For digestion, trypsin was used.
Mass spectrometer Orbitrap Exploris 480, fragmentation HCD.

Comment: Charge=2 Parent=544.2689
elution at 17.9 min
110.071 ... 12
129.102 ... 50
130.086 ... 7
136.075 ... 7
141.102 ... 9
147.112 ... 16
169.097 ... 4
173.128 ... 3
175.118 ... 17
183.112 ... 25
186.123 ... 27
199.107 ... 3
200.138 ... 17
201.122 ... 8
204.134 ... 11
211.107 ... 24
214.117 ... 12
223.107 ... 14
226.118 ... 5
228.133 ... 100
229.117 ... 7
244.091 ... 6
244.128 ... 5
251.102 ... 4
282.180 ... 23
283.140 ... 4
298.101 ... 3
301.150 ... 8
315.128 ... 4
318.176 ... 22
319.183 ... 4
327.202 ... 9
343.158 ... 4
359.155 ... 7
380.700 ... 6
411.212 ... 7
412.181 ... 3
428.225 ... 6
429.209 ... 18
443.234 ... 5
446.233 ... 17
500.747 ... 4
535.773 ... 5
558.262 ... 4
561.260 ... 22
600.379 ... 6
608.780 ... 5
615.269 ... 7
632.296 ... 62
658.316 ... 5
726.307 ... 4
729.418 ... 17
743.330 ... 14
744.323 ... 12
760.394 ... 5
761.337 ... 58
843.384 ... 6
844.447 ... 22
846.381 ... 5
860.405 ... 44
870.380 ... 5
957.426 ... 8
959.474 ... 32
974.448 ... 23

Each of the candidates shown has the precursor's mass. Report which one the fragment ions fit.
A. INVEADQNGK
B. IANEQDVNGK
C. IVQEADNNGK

A, that is, INVEADQNGK.

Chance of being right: 99%
Fragment matches: 129.102: y1-H2O, 130.086: y1-NH3, 147.112: y1, 186.123: y2-H2O, 200.138: a2, 201.122: internal VE-CO, 204.134: y2, 211.107: b2-NH3, 214.117: internal NV, 228.133: b2, 229.117: internal VE, 244.091: internal DQ, 301.150: y3-NH3, 315.128: internal ADQ, 318.176: y3, 327.202: b3, 343.158: internal NVE, 428.225: y4-H2O, 429.209: y4-NH3, 446.233: y4, 561.260: y5, 615.269: y6-NH3, 632.296: y6, 743.330: y7-H2O, 761.337: y7, 843.384: y8-NH3, 860.405: y8, 957.426: y9-NH3, 974.448: y9
Probably co-isolated: KDDEVQVVR, 2+, precursor 544.29. Ions: 175.118: y1, 244.128: b2, 359.155: b3, 600.379: y5, 729.418: y6, 844.447: y7, 959.474: y8